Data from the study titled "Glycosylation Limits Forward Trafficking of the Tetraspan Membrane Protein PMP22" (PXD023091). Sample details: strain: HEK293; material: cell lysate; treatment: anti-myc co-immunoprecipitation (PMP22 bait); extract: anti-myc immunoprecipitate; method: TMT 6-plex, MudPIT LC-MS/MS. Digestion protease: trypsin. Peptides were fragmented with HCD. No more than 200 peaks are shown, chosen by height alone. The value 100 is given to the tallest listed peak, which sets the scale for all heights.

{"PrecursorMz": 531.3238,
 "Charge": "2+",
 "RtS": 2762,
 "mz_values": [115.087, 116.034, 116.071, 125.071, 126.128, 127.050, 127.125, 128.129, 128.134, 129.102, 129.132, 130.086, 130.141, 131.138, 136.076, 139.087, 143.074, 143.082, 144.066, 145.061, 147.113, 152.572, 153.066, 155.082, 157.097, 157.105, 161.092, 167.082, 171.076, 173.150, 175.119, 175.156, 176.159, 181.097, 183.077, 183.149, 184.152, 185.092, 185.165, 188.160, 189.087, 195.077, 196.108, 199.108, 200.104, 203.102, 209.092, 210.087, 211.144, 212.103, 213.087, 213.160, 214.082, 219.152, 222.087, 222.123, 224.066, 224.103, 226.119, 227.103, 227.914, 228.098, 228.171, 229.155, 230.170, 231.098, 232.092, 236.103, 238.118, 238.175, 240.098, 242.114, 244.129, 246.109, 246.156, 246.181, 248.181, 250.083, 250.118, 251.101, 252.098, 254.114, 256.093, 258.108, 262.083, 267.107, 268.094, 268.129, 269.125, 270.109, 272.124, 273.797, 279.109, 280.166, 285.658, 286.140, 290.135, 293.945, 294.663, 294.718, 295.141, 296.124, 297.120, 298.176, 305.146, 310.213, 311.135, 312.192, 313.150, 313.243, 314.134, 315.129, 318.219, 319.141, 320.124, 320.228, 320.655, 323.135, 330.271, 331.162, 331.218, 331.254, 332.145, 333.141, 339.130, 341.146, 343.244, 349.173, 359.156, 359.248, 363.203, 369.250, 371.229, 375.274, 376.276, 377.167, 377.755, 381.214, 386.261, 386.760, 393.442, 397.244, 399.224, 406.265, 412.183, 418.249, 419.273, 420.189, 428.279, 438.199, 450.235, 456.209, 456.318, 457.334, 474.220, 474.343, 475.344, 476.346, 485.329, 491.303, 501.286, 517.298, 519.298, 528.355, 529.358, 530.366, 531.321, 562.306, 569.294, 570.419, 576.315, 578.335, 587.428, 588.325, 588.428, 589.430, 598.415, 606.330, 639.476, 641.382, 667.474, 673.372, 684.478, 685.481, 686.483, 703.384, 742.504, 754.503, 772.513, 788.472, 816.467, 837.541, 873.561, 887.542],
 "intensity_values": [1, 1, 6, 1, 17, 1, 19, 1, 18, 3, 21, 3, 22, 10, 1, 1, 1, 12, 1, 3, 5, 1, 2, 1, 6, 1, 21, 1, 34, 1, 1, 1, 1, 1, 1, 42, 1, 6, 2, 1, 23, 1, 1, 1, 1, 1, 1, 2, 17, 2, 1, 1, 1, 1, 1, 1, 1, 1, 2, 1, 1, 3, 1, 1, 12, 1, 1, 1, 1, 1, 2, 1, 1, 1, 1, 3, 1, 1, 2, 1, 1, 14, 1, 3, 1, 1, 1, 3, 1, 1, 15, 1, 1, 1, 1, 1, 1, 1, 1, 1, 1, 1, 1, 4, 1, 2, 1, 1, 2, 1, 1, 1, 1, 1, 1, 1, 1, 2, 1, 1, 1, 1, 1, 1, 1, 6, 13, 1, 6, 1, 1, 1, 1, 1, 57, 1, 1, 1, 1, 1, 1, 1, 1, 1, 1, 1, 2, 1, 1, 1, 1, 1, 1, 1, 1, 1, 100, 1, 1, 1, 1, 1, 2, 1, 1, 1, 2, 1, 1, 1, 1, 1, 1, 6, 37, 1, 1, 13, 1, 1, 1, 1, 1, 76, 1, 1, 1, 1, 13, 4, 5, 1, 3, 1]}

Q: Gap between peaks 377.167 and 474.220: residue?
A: The gap equals 97.053 and corresponds to proline (P), which has a residue mass of 97.053.

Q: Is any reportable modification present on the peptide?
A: Yes. The peptide carries the following: a TMT 6/10/11-plex tag on K8.

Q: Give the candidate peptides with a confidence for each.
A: TSTSPIVK(+229.16)
Reliability: secure

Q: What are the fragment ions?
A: 475.344 -> y2, 685.481 -> y4, 376.276 -> y1, 183.149 -> int PI-28, 588.428 -> y3, 171.076 -> b2-18, 189.087 -> b2, 130.141 -> tag reporter, 129.132 -> tag reporter, 161.092 -> a2, 127.125 -> tag reporter, 128.134 -> tag reporter, 211.144 -> int PI, 126.128 -> tag reporter, 272.124 -> b3-18, 343.244 -> y4^2+, 772.513 -> y5, 230.170 -> tag ion, 131.138 -> tag reporter, 359.156 -> b4-18, 185.092 -> int SP, 157.097 -> int SP-28, 298.176 -> int SPI, 873.561 -> y6, 268.129 -> int TSP-18, 310.213 -> int PIV, 185.165 -> int IV-28, 531.321 -> precursor^2+, 290.135 -> b3, 280.166 -> int SPI-18, 754.503 -> y5-18, 428.279 -> y6-18^2+, 667.474 -> y4-18, 377.755 -> y5-18^2+, 386.760 -> y5^2+, 456.209 -> b5-18, 167.082 -> int SP-18, 397.244 -> int SPIV, 128.129 -> tag reporter, 476.346 -> y2 M+1, 686.483 -> y4 M+1, 286.140 -> int TSP, 359.248 -> y1-17, 474.220 -> b5, 377.167 -> b4, 399.224 -> int TSPI, 457.334 -> y2-18, 569.294 -> b6-18, 349.173 -> a4, 589.430 -> y3 M+1, 184.152 -> int PI-28 M+1, 570.419 -> y3-18, 213.160 -> int IV

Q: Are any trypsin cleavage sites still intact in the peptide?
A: No.

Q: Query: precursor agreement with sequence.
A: With a calculated m/z of 531.3238, the error comes to -0.1 ppm.